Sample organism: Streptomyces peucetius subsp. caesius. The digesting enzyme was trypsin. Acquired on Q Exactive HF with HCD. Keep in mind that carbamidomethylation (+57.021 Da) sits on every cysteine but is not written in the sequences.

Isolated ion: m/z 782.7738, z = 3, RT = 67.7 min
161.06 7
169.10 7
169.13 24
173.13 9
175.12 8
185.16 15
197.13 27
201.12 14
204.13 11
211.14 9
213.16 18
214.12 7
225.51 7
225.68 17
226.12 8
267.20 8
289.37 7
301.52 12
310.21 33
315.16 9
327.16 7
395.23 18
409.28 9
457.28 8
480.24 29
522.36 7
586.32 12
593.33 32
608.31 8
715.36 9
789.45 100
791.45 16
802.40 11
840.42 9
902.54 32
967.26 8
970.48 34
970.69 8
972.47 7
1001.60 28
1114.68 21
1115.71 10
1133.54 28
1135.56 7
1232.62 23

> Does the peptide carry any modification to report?
Negative.

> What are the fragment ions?
204.13 -> y2+ +GK, 480.24 -> y4+ +FE, 593.33 -> y5+ +L, 789.45 -> y7+ +PV, 395.23 -> y7++, 902.54 -> y8+ +L, 1001.60 -> y9+ +V, 1114.68 -> y10+ +I, 201.12 -> b2+ +IS, 715.36 -> b8+, 802.40 -> b9+ +S, 970.48 -> b11+ +PA, 1133.54 -> b12+ +Y, 1232.62 -> b13+ +V, 315.16 -> y3-H2O+, 327.16 -> b4-H2O+, 173.13 -> a2+, 169.10 -> int PA, 169.13 -> int PV-CO, 185.16 -> int VI-CO, 197.13 -> int PV, 211.14 -> int LP, 213.16 -> int VI, 310.21 -> int VLP, 409.28 -> int VLPV, 457.28 -> int PVLF, 586.32 -> int PVLFE

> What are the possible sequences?
ISSGLGEASPAYVIVLPVLFEGK
Confidence: firm
Close rivals: nothing close